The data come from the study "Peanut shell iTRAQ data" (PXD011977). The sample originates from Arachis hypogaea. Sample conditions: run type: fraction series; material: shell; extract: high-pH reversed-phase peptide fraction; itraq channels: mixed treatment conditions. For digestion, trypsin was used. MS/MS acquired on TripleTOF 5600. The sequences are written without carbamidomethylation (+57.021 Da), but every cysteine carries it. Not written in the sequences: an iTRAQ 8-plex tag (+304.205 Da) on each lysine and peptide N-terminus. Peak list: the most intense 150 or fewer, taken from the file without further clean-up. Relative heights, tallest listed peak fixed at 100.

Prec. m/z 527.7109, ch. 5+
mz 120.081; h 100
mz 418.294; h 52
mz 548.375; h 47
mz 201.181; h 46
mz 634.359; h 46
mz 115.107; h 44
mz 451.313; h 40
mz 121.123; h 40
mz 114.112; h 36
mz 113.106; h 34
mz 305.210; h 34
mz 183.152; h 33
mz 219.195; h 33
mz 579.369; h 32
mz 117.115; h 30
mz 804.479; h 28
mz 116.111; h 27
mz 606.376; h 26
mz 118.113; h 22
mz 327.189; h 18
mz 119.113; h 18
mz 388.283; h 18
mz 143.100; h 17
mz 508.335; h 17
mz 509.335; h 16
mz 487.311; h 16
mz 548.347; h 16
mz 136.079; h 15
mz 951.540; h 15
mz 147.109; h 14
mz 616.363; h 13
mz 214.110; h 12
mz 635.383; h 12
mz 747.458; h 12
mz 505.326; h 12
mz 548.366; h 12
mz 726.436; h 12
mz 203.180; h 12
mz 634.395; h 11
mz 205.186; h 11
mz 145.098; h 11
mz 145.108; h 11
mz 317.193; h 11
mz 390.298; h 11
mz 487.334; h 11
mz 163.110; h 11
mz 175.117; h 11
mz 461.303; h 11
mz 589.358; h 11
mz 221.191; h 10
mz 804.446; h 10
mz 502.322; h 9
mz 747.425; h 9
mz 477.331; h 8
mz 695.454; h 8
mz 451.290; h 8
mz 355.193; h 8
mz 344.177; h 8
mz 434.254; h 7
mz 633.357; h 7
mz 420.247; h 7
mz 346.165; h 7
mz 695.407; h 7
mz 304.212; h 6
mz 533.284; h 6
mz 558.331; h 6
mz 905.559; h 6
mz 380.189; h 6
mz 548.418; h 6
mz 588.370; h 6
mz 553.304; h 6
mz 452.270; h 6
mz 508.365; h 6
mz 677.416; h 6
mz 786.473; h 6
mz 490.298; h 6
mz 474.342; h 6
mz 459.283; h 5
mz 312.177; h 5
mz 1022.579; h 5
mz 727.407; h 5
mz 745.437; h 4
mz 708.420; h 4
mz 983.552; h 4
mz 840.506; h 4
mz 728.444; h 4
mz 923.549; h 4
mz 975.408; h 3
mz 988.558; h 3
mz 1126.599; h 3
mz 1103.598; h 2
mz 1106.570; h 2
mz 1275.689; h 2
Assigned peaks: 113.106 = tag reporter | 114.112 = tag reporter | 115.107 = tag reporter | 116.111 = tag reporter | 117.115 = tag reporter | 118.113 = tag reporter | 119.113 = tag reporter | 121.123 = tag reporter | 305.210 = whole tag | 390.298 = a1 | 418.294 = b1 | 451.313 = y1 | 477.331 = a2 | 487.311 = b2-H2O | 505.326 = b2 | 548.375 = y2 | 606.376 = a3 | 616.363 = b3-H2O | 634.359 = b3 | 677.416 = y3-H2O | 695.454 = y3 | 708.420 = internal TSSK | 747.458 = b4 | 786.473 = b5-H2O | 804.479 = b5 | 905.559 = y5 | 923.549 = a6 | 951.540 = b6 | 1022.579 = b7
Best hit: LSELGFATSSKPIFPK
Confidence: 99%
Explained intensity: 46%; Bond coverage: 11 of 15; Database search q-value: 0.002; Source protein: L-ascorbate peroxidase (Ahy_A03g016422, A0A445A8F3)